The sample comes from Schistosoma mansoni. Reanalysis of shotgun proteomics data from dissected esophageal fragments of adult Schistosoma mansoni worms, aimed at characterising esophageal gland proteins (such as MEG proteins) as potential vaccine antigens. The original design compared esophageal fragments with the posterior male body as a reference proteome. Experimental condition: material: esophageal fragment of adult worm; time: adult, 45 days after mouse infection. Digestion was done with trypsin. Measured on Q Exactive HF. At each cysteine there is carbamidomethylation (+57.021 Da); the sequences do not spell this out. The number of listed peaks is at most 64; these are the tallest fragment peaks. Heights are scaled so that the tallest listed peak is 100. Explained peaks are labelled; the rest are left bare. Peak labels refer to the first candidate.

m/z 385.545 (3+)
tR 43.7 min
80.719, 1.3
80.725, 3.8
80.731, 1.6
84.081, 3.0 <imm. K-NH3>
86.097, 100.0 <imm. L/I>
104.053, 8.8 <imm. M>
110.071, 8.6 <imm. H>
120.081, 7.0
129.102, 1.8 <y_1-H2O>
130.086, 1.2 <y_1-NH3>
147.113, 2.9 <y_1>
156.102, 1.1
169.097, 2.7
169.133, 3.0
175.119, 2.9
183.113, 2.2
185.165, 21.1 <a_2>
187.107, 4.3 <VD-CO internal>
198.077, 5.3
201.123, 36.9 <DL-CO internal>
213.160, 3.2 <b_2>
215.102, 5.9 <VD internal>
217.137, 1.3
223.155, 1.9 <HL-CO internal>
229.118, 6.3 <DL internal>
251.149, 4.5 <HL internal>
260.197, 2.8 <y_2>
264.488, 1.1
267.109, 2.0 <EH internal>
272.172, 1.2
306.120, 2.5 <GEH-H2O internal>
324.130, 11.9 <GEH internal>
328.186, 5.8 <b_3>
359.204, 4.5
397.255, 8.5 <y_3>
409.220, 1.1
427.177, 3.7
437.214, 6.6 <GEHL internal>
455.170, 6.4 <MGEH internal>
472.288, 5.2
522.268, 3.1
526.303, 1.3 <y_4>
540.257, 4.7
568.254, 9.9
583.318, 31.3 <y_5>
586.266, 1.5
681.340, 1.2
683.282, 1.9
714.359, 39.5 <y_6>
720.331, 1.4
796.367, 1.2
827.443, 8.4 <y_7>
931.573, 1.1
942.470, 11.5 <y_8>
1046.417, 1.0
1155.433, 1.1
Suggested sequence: IVDLMGEHLK
Reliability: 0.99
Not ruled out: -
Formula: C51H87N13O15S
Calculated mass: 1153.6165 Da
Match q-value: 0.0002
Order not fixed by the main ion series: I1-V2